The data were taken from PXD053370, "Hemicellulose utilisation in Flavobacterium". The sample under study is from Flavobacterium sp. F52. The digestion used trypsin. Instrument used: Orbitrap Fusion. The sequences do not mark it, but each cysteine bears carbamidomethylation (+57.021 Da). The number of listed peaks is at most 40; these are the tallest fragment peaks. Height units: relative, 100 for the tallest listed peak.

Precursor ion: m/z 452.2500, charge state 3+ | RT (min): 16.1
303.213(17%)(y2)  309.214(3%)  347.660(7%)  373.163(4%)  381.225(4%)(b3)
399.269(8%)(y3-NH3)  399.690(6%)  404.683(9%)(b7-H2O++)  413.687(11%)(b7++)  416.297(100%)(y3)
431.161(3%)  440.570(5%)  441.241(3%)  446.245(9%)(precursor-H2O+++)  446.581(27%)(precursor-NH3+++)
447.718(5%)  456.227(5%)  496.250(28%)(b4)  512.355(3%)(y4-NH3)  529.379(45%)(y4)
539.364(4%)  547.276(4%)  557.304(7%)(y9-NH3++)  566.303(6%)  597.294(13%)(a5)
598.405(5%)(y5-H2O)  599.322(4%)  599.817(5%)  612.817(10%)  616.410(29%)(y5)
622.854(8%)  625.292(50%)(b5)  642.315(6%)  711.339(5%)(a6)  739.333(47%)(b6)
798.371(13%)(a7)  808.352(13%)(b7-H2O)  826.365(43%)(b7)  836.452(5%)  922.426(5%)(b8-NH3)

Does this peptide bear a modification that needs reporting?
Yep: cyclisation to pyroglutamate on the N-terminus.

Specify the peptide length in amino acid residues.
11 amino acid residues.

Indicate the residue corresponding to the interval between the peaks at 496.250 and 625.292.
The separation is 129.042, consistent with glutamate (E) at residue mass 129.043.

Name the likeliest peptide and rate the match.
{"[-17.0265]-QLRDENSLLKR": 0.99}

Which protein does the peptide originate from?
DNA-directed RNA polymerase subunit beta' (rpoC, A0AA94F5X4, Flavobacterium columnare), residues 1321 to 1331.

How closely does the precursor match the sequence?
Taking 452.2528 as the calculated m/z, the error equals -6.1 ppm.